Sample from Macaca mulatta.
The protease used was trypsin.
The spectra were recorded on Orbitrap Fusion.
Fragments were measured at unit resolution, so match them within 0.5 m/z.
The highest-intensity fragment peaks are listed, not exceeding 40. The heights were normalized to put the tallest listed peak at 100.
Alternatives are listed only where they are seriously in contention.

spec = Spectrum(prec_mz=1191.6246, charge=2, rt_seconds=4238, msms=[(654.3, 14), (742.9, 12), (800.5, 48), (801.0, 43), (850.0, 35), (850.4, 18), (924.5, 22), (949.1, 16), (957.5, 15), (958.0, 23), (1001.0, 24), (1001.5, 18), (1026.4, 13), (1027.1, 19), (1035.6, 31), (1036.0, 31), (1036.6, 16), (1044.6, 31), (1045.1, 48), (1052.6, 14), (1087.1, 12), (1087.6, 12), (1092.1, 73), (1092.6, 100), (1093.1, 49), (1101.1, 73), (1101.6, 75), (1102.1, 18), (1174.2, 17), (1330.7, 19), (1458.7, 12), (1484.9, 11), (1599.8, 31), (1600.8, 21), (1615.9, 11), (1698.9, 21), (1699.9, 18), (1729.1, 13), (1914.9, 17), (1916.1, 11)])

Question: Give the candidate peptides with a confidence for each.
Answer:
* [TMTpro]-YGENGVQK[TMTpro]DVSQSSIY (confidence 99%)

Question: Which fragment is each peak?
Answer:
  1330.7 y9+
  1458.7 y10+
  1729.1 y13+
  1914.9 y15+
  654.3 b3+
  924.5 b6+
  1052.6 b7+
  1484.9 b8+
  742.9 b8++
  1599.8 b9+
  800.5 b9++
  1698.9 b10+
  850.0 b10++
  957.5 b12++
  1001.0 b13++
  1044.6 b14++
  1101.1 b15++
  1035.6 b7-NH3+ or b14-H2O++
  1600.8 b9+ isotope
  1699.9 b10+ isotope
  1916.1 y15+ isotope

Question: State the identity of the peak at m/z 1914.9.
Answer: The signal at m/z 1914.9 is annotated y15+: the last 15 residues (GENGVQKDVSQSSIY), charge 1+.

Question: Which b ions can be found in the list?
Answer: b3, b6, b7, b8, b9, b10, b12, b13, b14 and b15.

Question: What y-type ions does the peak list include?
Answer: y9, y10, y13 and y15.

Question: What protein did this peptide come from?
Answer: Semenogelin II (A0A5F8AN13), residues 354 to 369; it is shared, with other genes numbering 1.